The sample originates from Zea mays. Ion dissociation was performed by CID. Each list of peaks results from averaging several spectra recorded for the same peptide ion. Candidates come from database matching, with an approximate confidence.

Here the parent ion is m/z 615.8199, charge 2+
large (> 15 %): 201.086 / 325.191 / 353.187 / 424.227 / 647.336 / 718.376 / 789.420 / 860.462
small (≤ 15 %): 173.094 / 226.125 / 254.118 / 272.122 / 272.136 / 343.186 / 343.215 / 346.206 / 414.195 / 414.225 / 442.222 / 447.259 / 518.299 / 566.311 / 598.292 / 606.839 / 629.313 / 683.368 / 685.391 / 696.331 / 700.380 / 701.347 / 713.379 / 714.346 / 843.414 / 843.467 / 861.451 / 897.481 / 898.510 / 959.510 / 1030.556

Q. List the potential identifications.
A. EAAVAAAEATQAK
Conf.: secure

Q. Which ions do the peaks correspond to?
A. y9 at 860.46, y8 at 789.42, y7 at 718.38, b5-H2O at 424.23, y6 at 647.34, b4-H2O at 353.19, b2 at 201.09, y9 13C at 861.45, y10 at 959.51, y4 at 447.26, b3 at 272.12, y5 at 518.30, b3-H2O at 254.12, y3 at 346.21, y11 at 1030.56, a2 at 173.09, b5 at 442.22, y9-NH3 at 843.41, precursor-H2O²⁺ at 606.84, y6-H2O at 629.31, b7-H2O at 566.31, y7-H2O at 700.38, y7-NH3 at 701.35

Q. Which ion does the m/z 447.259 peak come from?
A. At m/z 447.259: y4, corresponding to the last 4 residues (TQAK), charge 1+.

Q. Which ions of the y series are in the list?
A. y3, y4, y5, y6, y7, y8, y9, y10 and y11.

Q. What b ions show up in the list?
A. b2, b3 and b5.